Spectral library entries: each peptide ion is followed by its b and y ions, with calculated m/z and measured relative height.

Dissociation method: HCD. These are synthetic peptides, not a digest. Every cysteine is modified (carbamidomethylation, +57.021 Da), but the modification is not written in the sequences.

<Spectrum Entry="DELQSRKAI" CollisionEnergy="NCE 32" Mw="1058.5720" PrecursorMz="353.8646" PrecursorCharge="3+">
<mz>132.1019 203.1390 245.0768 287.6872 331.2340 351.7165 408.2585 472.7798 487.3351 574.3671 702.4257</mz>
<intensity>0.27 0.13 0.31 0.27 0.09 0.75 0.60 0.06 0.06 1.00 0.76</intensity>
<ann>"y1" "y2" "b2" "y5++" "y3" "y6++" "y7++" "y8++" "y4" "y5" "y6"</ann>
</Spectrum>

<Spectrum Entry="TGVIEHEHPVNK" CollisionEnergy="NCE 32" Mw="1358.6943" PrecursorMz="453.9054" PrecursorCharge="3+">
<mz>131.0815 147.1128 159.0764 229.1421 258.1448 261.1557 297.6715 360.2242 371.2289 430.7223 452.2196 457.2769 495.2436 500.7460 551.7856 594.3358 601.3198 607.3016 629.8306 637.3304 723.3784 766.3730 860.4373 903.4319 989.4799 1102.5640</mz>
<intensity>0.39 0.24 0.71 0.12 0.28 0.88 0.03 0.13 0.02 0.75 0.02 1.00 0.44 0.02 0.89 0.22 0.27 0.01 0.44 0.04 0.18 0.03 0.22 0.04 0.15 0.04</intensity>
<ann>"y2++" "y1" "b2" "y4++" "b3" "y2" "y5++" "y3" "b4" "y7++" "b8++" "y4" "y8++" "b9++" "y9++" "y5" "y10++" "b11++" "y11++" "b6" "y6" "b7" "y7" "b8" "y8" "y9"</ann>
</Spectrum>

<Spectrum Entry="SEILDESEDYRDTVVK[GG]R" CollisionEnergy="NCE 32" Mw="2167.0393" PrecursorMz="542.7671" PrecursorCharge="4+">
<mz>175.1190 217.0819 258.6663 330.1660 417.2568 443.2500 494.2883 516.3253 558.2770 575.8200 615.3937 633.3335 669.2964 687.3196 697.8548 716.4413 741.3708 805.8921 831.4683 863.4056 919.9476</mz>
<intensity>0.10 0.75 0.03 0.25 0.16 0.06 0.04 0.32 0.06 0.68 0.05 0.46 0.03 0.03 0.37 0.08 0.68 0.41 0.04 1.00 0.29</intensity>
<ann>"y1" "b2" "y3++" "b3" "y2" "b4" "y7++" "y3" "b5" "y8++" "y4" "y9++" "b11++" "b6" "y10++" "y5" "y11++" "y12++" "y6" "y13++" "y14++"</ann>
</Spectrum>

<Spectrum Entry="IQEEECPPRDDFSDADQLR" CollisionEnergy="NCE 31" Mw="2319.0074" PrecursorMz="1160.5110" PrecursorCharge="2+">
<mz>175.1190 242.1499 288.2030 371.1925 416.2616 500.2351 531.2885 602.3256 629.2777 717.3526 766.3604 789.3083 804.3846 846.3757 910.8970 951.4531 952.8838 975.4183 1066.4800 1139.5150 1181.5070 1254.5419 1369.5688 1516.6373 1531.7135 1718.6963 1904.7603</mz>
<intensity>0.35 0.11 0.04 0.08 0.97 0.05 0.03 1.00 0.05 0.04 0.21 0.05 0.05 0.42 0.20 0.45 0.02 0.21 0.22 0.13 0.04 0.20 0.35 0.03 0.04 0.35 0.29</intensity>
<ann>"y1" "b2" "y2" "b3" "y3" "b4" "y4" "y5" "b5" "y6" "y13++" "b6" "y7" "y14++" "y15++" "y8" "b16++" "y16++" "y9" "b9" "y10" "b10" "b11" "b12" "y13" "b14" "b16"</ann>
</Spectrum>

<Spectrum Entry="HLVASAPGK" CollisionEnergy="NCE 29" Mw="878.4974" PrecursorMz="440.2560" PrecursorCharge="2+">
<mz>147.1128 204.1343 251.1503 301.1870 372.2242 459.2562 508.2878 579.3250 629.3617 733.3992</mz>
<intensity>0.12 0.10 1.00 0.82 0.06 0.05 0.01 0.11 0.85 0.02</intensity>
<ann>"y1" "y2" "b2" "y3" "y4" "y5" "b5" "b6" "y7" "b8"</ann>
</Spectrum>

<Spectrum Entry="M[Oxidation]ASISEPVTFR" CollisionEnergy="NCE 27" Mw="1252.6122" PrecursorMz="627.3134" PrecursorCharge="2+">
<mz>175.1190 219.0798 306.1118 310.1818 322.1874 419.1959 423.2350 506.2279 522.3035 619.3562 635.2705 748.3988 835.4308 948.5149 1035.5470 1106.5841</mz>
<intensity>0.03 0.77 0.20 0.02 0.03 0.05 0.06 0.04 0.01 0.57 0.03 0.22 1.00 0.43 0.66 0.10</intensity>
<ann>"y1" "b2" "b3" "y5++" "y2" "b4" "y3" "b5" "y4" "y5" "b6" "y6" "y7" "y8" "y9" "y10"</ann>
</Spectrum>

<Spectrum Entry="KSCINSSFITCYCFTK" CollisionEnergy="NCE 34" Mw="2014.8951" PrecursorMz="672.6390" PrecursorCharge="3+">
<mz>147.1128 216.1343 248.1605 302.1496 345.6656 376.1649 395.2289 439.6804 489.2490 555.2595 569.7817 603.2919 690.3239 718.3229 777.3560 878.3535 924.4244 979.4012 1037.5084 1092.4852 1239.5537</mz>
<intensity>0.30 0.06 0.20 0.05 0.03 0.05 0.29 0.05 0.13 0.45 0.04 0.13 0.13 0.57 0.31 0.51 0.69 1.00 0.11 0.21 0.06</intensity>
<ann>"y1" "b2" "y2" "b5++" "b6++" "b3" "y3" "y6++" "b4" "y4" "b10++" "b5" "b6" "y5" "b7" "y6" "b8" "y7" "b9" "y8" "y9"</ann>
</Spectrum>

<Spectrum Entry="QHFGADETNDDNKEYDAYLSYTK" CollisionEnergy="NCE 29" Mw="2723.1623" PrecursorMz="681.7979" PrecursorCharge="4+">
<mz>147.1128 248.1605 266.1248 306.1736 328.6430 387.7053 393.1643 411.2238 413.1932 443.6881 498.2558 541.2518 611.3399 656.2787 690.8377 747.8592 774.4033 785.3213 801.3268 805.3727 845.4404 862.8861 882.8585 886.3690 919.9076 940.3719 960.4673 970.4315 975.8904 1057.4221 1123.5306 1252.5732 1344.5087</mz>
<intensity>0.13 0.32 0.14 0.07 0.05 0.09 0.08 0.20 0.05 0.03 1.00 0.10 0.99 0.21 0.06 0.09 0.69 0.33 0.08 0.21 0.36 0.27 0.07 0.09 0.44 0.15 0.25 0.14 0.11 0.04 0.17 0.12 0.06</intensity>
<ann>"y1" "y2" "b2" "y5++" "b6++" "y6++" "b7++" "y3" "b3" "b8++" "y4" "b5" "y5" "b6" "y11++" "y12++" "y6" "b7" "b14++" "y13++" "y7" "y14++" "b15++" "b8" "y15++" "b16++" "y8" "y16++" "b17++" "b18++" "y9" "y10" "b12"</ann>
</Spectrum>

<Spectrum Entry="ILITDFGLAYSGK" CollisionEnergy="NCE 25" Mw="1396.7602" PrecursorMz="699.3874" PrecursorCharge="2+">
<mz>204.1343 227.1754 291.1663 340.2595 441.3072 454.2296 525.2667 529.7613 556.3341 586.3033 638.3508 642.8453 695.3723 703.4025 760.4240 842.4407 873.5081 944.5452 957.4677 1058.5153 1171.5994 1284.6835</mz>
<intensity>0.04 0.91 0.09 0.15 0.06 0.10 0.10 0.02 0.04 0.16 0.04 0.04 0.23 0.02 0.02 0.22 0.01 0.02 0.37 1.00 0.94 0.10</intensity>
<ann>"y2" "b2" "y3" "b3" "b4" "y4" "y5" "y10++" "b5" "y11++" "y6" "y12++" "y7" "b6" "b7" "y8" "b8" "b9" "y9" "y10" "y11" "y12"</ann>
</Spectrum>

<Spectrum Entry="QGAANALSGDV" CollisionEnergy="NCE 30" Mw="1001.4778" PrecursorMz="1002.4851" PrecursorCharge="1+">
<mz>186.0873 233.1132 257.1244 328.1616 377.1667 442.2045 490.2508 513.2416 561.2878 626.3256 675.3308 885.4061</mz>
<intensity>0.67 0.07 1.00 0.60 0.27 0.27 0.27 0.53 0.13 0.40 0.13 0.20</intensity>
<ann>"b2" "y2" "b3" "b4" "y4" "b5" "y5" "b6" "y6" "b7" "y7" "b10"</ann>
</Spectrum>

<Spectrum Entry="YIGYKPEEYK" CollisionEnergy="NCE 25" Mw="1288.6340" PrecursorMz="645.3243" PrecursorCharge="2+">
<mz>147.1128 277.1547 310.1761 334.1761 439.2187 478.7398 497.2395 507.2505 563.7926 625.3344 665.3141 793.4091 851.4298 956.4724 980.4724 1013.4938 1126.5779 1143.5356</mz>
<intensity>0.12 0.29 0.45 0.13 0.04 0.02 0.06 0.63 0.28 0.04 0.37 0.17 0.05 0.07 0.33 1.00 0.03 0.10</intensity>
<ann>"y1" "b2" "y2" "b3" "y3" "y7++" "b4" "y8++" "y9++" "b5" "y5" "y6" "b7" "y7" "b8" "y8" "y9" "b9"</ann>
</Spectrum>

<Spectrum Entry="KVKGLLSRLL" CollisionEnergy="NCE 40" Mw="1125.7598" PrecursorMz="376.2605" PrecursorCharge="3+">
<mz>132.1019 228.1707 245.1860 401.2871 413.2871 450.3055 488.3191 526.3712 601.4032 714.4872 771.5087 899.6036</mz>
<intensity>0.03 0.06 0.07 0.06 0.01 0.02 1.00 0.02 0.36 0.03 0.20 0.01</intensity>
<ann>"y1" "b2" "y2" "y3" "b4" "y8++" "y4" "b5" "y5" "y6" "y7" "y8"</ann>
</Spectrum>

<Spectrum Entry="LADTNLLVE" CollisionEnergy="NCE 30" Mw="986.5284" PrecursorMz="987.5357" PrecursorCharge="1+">
<mz>185.1284 300.1554 401.2031 515.2460 628.3301 741.4141</mz>
<intensity>0.09 0.14 0.14 0.79 1.00 0.29</intensity>
<ann>"b2" "b3" "b4" "b5" "b6" "b7"</ann>
</Spectrum>